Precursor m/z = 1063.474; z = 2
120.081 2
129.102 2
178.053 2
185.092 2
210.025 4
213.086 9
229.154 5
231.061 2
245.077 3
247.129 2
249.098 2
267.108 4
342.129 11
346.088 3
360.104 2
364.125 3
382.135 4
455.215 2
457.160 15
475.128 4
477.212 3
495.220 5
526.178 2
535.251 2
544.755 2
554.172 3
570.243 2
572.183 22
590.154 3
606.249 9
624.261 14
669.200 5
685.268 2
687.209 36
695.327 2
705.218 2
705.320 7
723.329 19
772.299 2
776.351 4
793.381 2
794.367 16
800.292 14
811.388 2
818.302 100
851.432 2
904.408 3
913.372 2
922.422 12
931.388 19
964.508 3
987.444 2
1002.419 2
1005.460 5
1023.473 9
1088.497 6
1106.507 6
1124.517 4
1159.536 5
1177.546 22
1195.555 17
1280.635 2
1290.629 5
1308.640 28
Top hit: EHDLEVAQTTALPDEDDDL - 99%
Molecular formula: C88H136N22O39
Cleavages seen: 12 of 18
From protein: GTP-binding nuclear protein Ran (RAN, P62826)
Location: 198-216
Protein's organism: Homo sapiens
Order not shown by the fragments: E1-H2, P13-D17, D18-L19
Peak annotations:
| m/z | ion |
|---|---|
| 185.09 | internal PD-CO |
| 213.09 | internal PD |
| 231.06 | internal DD |
| 245.08 | internal DE |
| 247.13 | y2+ |
| 249.10 | b2-H2O+ |
| 267.11 | b2+ |
| 342.13 | internal PDE |
| 346.09 | internal DDD |
| 360.10 | internal DED |
| 364.13 | b3-H2O+ |
| 382.14 | b3+ |
| 455.22 | internal LPDE |
| 475.13 | internal DEDD |
| 477.21 | b4-H2O+ |
| 495.22 | b4+ |
| 572.18 | internal PDEDD |
| 606.25 | b5-H2O+ |
| 624.26 | b5+ |
| 687.21 | internal PDEDDD |
| 705.32 | b6-H2O+ |
| 723.33 | b6+ |
| 776.35 | b7-H2O+ |
| 794.37 | b7+ |
| 800.29 | y7-H2O+ |
| 818.30 | y7+ |
| 904.41 | b8-H2O+ |
| 913.37 | y8-H2O+ |
| 922.42 | b8+ |
| 931.39 | y8+ |
| 1002.42 | y9+ |
| 1005.46 | b9-H2O+ |
| 1023.47 | b9+ |
| 1106.51 | b10-H2O+ |
| 1124.52 | b10+ |
| 1177.55 | b11-H2O+ |
| 1195.56 | b11+ |
| 1290.63 | b12-H2O+ |
| 1308.64 | b12+ |

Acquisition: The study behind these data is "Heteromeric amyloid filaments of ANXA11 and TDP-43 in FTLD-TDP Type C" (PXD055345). Biological source: Homo sapiens. Conditions of this sample: material: prefrontal cortex, sarkosyl-insoluble filament extract; clinical group: FTLD-TDP type C; extract: sarkosyl-insoluble, chymotrypsin digest; fraction: 1. The peptides come from proteins digested with chymotrypsin. Fragment spectra were generated by HCD and measured on Q Exactive Plus.